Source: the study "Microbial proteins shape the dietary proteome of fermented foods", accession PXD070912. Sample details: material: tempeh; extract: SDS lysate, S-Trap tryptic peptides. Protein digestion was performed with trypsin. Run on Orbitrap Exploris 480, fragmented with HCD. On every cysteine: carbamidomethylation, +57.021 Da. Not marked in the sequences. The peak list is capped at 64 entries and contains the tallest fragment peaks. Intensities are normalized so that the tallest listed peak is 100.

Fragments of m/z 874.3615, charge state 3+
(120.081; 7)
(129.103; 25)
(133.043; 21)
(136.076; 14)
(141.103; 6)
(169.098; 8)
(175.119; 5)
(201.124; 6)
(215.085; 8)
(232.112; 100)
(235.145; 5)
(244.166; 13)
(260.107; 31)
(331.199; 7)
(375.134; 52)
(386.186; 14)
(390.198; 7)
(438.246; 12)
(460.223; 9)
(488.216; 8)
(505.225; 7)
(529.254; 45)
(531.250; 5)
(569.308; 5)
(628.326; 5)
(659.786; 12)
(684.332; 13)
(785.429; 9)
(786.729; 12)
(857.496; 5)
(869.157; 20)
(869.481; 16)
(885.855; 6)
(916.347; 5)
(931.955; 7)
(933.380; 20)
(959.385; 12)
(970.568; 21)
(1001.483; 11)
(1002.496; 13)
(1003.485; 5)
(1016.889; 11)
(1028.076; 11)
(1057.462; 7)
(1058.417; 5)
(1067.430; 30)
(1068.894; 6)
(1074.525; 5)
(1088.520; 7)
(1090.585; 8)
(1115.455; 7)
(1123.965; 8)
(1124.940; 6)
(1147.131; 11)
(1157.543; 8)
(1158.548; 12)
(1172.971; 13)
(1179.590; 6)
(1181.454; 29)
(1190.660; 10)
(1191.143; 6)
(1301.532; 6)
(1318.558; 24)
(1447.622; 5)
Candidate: CVDITDFCYEPCKPSEDDKEN 99%
Chemical formula: C108H161N27O43S3; Precursor error: +8.5 ppm; Bond coverage: 9 of 20; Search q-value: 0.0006; Peptide ends: one end was not made by the enzyme
Ions assigned: 120.08 imm. F; 133.04 a1; 136.08 imm. Y; 232.11 a2; 260.11 b2; 375.13 b3; 386.19 int PCK; 390.20 y3; 460.22 a4; 488.22 b4; 505.23 y4; 659.79 y11++; 885.86 y14++; 916.35 y8-NH3; 933.38 y8; 959.39 y15++; 1058.42 y17-H2O++; 1067.43 y17++; 1115.46 y18-NH3++; 1123.97 y18++; 1172.97 y19-NH3++; 1301.53 y11-NH3; 1318.56 y11